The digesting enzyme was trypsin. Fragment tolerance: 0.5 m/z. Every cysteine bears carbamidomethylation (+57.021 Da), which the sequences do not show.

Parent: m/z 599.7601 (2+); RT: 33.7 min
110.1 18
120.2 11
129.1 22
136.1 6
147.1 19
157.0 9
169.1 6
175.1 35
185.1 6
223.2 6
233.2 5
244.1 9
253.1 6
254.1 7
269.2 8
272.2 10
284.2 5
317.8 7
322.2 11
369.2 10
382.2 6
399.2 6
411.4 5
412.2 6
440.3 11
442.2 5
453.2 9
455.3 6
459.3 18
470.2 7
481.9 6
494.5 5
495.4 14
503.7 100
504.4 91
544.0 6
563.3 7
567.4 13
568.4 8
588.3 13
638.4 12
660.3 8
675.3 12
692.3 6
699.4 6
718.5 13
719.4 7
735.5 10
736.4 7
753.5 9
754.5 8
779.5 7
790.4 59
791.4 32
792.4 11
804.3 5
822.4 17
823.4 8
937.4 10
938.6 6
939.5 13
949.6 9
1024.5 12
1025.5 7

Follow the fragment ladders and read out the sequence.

The precursor m/z of 599.7601 at charge 2+ translates to a neutral mass of 1197.506 Da.

Reading the y ions from the C-terminus, with water plus a proton (19.018) as the start:
y2 322.2: +303.2 = possibly F + R, or M(+15.99) + R (order not shown)
y3 459.3: +137.1 = H
y4 588.3: +129.0 = E
y5 735.5: +147.2 = F
y6 822.4: +86.9 = S
y7 937.4: +115.0 = D
y8 1024.5: +87.1 = S
Beyond the last y ion, up to the whole peptide (MH+): 174.0 = perhaps S + S

Reading, N- to C-terminus: <gap 174.0>SDSFEH<gap 303.2> (unresolved stretches are given as masses).

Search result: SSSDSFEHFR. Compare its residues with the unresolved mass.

174.0 Da is SS, whose residues add up to 174.064.
303.2 Da is FR, whose residues add up to 303.170.
The peptide's calculated mass is 1197.505 Da.

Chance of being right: 99%
Fragment ions: {"110.1": "imm H", "120.2": "imm F", "147.1": "a2", "157.0": "b2-H2O", "175.1": "b2 or y1", "244.1": "b3-H2O", "322.2": "y2", "442.2": "y3-NH3", "459.3": "y3", "503.7": "y8-H2O(2+) or b9-H2O(2+)", "588.3": "y4", "735.5": "y5", "822.4": "y6", "823.4": "y6 isotope", "937.4": "y7", "938.6": "y7 isotope", "1024.5": "y8", "1025.5": "y8 isotope"}